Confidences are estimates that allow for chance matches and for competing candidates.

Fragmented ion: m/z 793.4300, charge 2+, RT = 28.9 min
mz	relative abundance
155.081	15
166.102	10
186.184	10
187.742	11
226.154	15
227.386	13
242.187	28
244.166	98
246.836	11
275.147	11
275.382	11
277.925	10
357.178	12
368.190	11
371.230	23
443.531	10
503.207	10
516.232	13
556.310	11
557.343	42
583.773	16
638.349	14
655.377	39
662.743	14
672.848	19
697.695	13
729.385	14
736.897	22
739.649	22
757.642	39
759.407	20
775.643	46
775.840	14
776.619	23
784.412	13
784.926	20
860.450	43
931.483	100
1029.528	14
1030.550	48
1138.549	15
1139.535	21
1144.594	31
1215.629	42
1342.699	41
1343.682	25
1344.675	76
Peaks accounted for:
226.154  y2-H2O
242.187  b2
244.166  y2
371.230  b3
556.310  b5
557.343  y5
638.349  b6-NH3
655.377  b6
672.848  y13^2
736.897  y14^2
759.407  y7
784.926  precursor-NH3^2
860.450  y8
931.483  y9
1029.528  b10
1030.550  y10
1144.594  y11
1215.629  y12
1342.699  b13
1344.675  y13
Candidates, best first:
1) LKEANVATSDQGKPK - firm, 99%
Intensity explained: 63%
Cleavages seen: 10 of 14
Protein: Choline binding protein A (cbpA, A0A0H2ZLS0)
Residues: 245-259
Protein's organism: Streptococcus pneumoniae
Observed mass: 1584.845 Da
Residues the ladder does not order: S9-D10, Q11-K13, P14-K15

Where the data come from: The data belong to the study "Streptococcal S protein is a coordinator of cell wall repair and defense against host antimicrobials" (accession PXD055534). Organism(s): Streptococcus pneumoniae D39. Experimental condition: strain: D39; material: cell lysate; medium: C+Y medium; time: exponential phase (OD600 0.2); extract: GFP-Trap pull-down. Enzymatic digestion was performed using trypsin. The spectra were recorded on Orbitrap Exploris 480.